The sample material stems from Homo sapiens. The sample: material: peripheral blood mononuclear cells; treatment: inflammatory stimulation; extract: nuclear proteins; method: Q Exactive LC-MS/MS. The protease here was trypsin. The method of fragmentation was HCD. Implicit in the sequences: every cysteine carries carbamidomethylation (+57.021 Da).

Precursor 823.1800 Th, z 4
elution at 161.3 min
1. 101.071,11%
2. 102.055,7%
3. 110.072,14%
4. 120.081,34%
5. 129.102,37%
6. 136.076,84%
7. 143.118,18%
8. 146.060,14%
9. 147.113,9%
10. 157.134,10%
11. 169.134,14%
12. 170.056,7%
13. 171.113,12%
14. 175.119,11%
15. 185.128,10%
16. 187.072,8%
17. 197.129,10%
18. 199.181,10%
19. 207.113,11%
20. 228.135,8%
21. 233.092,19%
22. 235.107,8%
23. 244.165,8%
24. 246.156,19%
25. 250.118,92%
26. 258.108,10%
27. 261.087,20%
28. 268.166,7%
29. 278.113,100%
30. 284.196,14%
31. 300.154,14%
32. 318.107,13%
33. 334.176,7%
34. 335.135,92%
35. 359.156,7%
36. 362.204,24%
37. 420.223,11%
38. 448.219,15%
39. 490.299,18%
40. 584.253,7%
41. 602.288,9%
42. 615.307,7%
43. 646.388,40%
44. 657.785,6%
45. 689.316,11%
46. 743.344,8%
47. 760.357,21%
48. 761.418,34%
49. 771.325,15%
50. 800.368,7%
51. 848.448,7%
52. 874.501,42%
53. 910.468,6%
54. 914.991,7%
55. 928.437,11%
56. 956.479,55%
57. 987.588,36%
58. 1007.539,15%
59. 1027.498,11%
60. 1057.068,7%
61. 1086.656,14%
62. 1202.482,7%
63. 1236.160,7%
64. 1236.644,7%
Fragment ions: 147.11 y1 +K; 362.20 y4 +GGT; 490.30 y5 +K; 197.13 y6+++ +V; 646.39 y7 +G; 761.42 y8 +D; 874.50 y9 +L; 987.59 y10 +I; 1086.66 y11 +V; 914.99 y17++; 1007.54 y19++ +GQ; 1057.07 y20++ +V; 1236.16 y23++ +TEQ; 278.11 b2 +NY; 335.14 b3 +G; 448.22 b4 +I; 956.48 b18++; 129.10 y1-H2O; 261.09 b2-NH3; 318.11 b3-NH3; 615.31 b6-NH3; 250.12 a2; 420.22 a4; 143.12 internal GI-CO; 157.13 internal LA-CO; 171.11 internal GI; 185.13 internal LA; 187.07 internal AD; 207.11 internal AY-CO; 228.14 internal QV; 235.11 internal AY; 258.11 internal EQ; 284.20 internal GIL; 300.15 internal LAD; 334.18 internal YGI; 359.16 internal TEQ; 101.07 imm Q; 102.06 imm E; 110.07 imm H; 136.08 imm Y
Interpretation: NYGILADATEQVGQHKDAYQVILDGVKGGTK as its M+1 isotope (good)
Mods: none | Elemental formula: C144H230N40O48 | Calculated mass: 3287.6786 Da | Share of listed intensity explained: 78% | Backbone bonds with an ion: 17 of 30 | From protein: Apoptosis inhibitor 5 (API5, Q9BZZ5) | Position in protein: 10-40 | Taxon: Homo sapiens | Stretches of unproven order: N1-Y2, L5-A8, T9-Q11, G13-Q14, H15-A18, Y19-Q20, G28-T30